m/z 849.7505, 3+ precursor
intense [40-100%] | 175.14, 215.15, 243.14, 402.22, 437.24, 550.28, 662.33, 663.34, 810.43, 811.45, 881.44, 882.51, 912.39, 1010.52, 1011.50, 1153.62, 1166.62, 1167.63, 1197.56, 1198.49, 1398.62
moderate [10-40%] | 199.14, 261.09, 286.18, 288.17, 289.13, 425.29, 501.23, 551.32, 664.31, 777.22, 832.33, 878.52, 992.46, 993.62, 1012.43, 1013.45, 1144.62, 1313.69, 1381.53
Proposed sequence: IEFSKEQQDEFK[Formyl]EAFLLFDR 0.90
Modified residues: formylation on K12
Formula: C117H171N27O37
Explained intensity: 56%
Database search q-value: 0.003
Protein: Myosin light chain 1/3, skeletal muscle isoform (MYL1, P05976)
Protein positions: 45-64
Taxon: Homo sapiens
Peak identities:
* 175.14 = y1
* 437.24 = y3
* 550.28 = y4
* 663.34 = y5
* 810.43 = y6
* 881.44 = y7
* 1010.52 = y8
* 1166.62 = y9
* 1313.69 = y10
* 243.14 = b2
* 1381.53 = b11
* 215.15 = a2
* 664.31 = y5 M+1
* 811.45 = y6 M+1
* 882.51 = y7 M+1
* 1011.50 = y8 M+1
* 1167.63 = y9 M+1

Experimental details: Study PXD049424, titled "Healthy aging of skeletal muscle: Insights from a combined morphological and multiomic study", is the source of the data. The sample comes from Homo sapiens. Conditions of this sample: material: skeletal muscle biopsy; clinical group: healthy (no neuromuscular disorder); extract: whole tissue protein lysate, tryptic digest. Protease: trypsin. Fragment spectra were generated by HCD and measured on Orbitrap Fusion Lumos. Fragment tolerance: 0.5 m/z.